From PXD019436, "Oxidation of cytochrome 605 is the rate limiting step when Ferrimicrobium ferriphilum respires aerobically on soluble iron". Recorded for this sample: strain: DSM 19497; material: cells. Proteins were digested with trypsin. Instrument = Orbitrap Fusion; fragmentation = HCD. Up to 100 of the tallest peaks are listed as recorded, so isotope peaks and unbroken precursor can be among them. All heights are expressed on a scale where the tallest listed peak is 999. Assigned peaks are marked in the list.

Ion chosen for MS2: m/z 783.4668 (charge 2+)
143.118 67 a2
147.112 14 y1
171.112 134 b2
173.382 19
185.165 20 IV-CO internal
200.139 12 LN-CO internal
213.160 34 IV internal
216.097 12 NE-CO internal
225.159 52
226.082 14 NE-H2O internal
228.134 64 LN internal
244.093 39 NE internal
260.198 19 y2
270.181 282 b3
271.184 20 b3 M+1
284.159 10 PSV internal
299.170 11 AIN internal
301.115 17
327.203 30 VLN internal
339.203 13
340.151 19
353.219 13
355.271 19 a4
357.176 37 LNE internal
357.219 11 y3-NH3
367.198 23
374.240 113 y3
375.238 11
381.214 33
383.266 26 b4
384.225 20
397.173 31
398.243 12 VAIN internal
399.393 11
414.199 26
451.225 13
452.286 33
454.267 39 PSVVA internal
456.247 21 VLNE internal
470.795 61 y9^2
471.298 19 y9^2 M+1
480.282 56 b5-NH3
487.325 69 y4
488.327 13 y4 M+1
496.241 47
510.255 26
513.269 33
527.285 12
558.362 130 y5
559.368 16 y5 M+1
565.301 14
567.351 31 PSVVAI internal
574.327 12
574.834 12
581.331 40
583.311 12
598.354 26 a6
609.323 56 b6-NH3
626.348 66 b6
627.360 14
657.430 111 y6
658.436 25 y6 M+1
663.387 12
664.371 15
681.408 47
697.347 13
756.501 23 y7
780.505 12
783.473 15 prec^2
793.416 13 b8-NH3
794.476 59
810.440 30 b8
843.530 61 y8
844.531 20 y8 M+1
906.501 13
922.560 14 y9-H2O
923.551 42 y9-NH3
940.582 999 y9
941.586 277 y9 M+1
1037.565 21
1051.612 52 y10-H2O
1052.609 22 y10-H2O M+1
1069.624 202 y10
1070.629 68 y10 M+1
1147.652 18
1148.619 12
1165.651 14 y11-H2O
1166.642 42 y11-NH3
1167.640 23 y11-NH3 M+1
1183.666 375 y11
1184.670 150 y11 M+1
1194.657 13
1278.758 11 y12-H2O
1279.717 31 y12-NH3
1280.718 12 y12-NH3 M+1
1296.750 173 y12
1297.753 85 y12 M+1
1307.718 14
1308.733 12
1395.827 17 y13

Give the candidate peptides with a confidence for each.
1) GIVLNEPSVVAINIK: 0.99

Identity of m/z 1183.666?
m/z 1183.666: y11, the last 11 residues (NEPSVVAINIK), charge 1+.

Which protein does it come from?
Cell shape-determining protein MreB (mreB1, A0A0D8FY42), residues 30 to 44.

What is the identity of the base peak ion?
At m/z 940.582 the ion is y9, which denotes the last 9 residues (PSVVAINIK), charge 1+.

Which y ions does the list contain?
y1, y2, y3, y4, y5, y6, y7, y8, y9, y10, y11, y12 and y13.